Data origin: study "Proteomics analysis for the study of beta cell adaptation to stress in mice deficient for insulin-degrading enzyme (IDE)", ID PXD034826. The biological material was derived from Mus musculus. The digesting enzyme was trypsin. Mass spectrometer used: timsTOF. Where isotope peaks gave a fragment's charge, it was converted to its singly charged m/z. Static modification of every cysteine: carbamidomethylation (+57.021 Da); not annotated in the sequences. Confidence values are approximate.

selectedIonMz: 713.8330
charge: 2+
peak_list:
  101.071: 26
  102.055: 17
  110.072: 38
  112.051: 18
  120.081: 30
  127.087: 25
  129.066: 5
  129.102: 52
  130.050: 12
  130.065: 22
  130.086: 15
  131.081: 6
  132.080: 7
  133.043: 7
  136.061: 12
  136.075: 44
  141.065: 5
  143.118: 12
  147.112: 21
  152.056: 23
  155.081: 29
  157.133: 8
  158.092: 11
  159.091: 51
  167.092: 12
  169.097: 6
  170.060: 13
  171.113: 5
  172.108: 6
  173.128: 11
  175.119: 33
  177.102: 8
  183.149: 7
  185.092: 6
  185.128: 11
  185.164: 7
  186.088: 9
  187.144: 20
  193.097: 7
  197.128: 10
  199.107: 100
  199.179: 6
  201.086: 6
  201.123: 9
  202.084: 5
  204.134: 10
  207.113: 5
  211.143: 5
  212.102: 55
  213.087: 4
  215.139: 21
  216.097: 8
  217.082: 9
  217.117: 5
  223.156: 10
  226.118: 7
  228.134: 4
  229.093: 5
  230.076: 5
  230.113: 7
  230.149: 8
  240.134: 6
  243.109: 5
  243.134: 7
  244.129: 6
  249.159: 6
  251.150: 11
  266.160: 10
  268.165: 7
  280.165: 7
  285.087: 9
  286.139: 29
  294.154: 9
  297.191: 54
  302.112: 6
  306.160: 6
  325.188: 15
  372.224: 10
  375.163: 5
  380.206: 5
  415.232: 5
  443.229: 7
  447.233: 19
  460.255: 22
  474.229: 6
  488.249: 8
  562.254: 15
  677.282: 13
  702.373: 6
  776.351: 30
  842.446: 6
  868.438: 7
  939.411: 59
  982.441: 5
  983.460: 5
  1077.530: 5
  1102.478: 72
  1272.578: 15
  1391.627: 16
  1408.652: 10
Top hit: GPGLYYVDDNGTR
Match probability: 0.50
Other contenders: GPGLYYVDSEGNR 0.45
The evidence is split between these peptides.
What each peak is for the first candidate: 175.119 -> y1, 447.233 -> y4, 562.254 -> y5, 677.282 -> y6, 776.351 -> y7, 939.411 -> y8, 1102.478 -> y9, 1272.578 -> y11, 155.081 -> b2, 212.102 -> b3, 325.188 -> b4, 488.249 -> b5, 158.092 -> y1-NH3, 127.087 -> a2, 297.191 -> a4, 460.255 -> a5, 268.165 -> internal PGL, 136.075 -> Y immonium